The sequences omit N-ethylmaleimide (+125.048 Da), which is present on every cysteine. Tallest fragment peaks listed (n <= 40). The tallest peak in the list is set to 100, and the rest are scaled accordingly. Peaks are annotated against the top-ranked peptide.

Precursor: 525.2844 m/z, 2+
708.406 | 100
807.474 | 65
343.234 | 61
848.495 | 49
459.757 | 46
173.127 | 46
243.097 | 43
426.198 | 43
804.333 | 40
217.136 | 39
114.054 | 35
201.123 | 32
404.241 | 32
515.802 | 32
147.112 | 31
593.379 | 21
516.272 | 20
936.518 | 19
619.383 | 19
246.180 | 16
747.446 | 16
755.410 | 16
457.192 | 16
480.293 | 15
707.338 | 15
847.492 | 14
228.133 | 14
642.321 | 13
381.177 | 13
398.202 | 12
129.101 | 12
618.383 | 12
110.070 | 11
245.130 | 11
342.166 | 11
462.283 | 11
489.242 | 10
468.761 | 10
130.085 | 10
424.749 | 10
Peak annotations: 110.070 H immonium, 114.054 b1, 129.101 y1-H2O, 130.085 y1-NH3, 147.112 y1, 243.097 b2, 246.180 y2, 342.166 b3, 343.234 y3, 404.241 y7(2+), 457.192 b4, 459.757 y8-H2O(2+), 462.283 y4-H2O, 468.761 y8(2+), 480.293 y4, 516.272 p-H2O(2+), 593.379 y5, 707.338 b6, 708.406 y6, 807.474 y7, 936.518 y8
Match: [+42.0106]-AEVDIHPVK
Match probability: 0.99
Molecular formula: C47H76N12O15
Error: -1.0 ppm
Share of listed intensity explained: 58%
Neutral mass: 1048.554 Da
Order not fixed by the main ion series: none

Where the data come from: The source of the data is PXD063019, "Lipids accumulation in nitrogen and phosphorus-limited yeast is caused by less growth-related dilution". Species listed for the study: Yarrowia lipolytica and Rhodotorula toruloides. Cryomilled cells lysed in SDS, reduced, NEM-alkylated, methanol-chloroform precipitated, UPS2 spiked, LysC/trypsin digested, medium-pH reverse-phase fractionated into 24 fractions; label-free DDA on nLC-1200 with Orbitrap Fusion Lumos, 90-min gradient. Sample details: strain: IFO0880; material: cells; method: label-free data-dependent acquisition, Orbitrap Fusion Lumos. Enzyme: trypsin. Fragmented by HCD.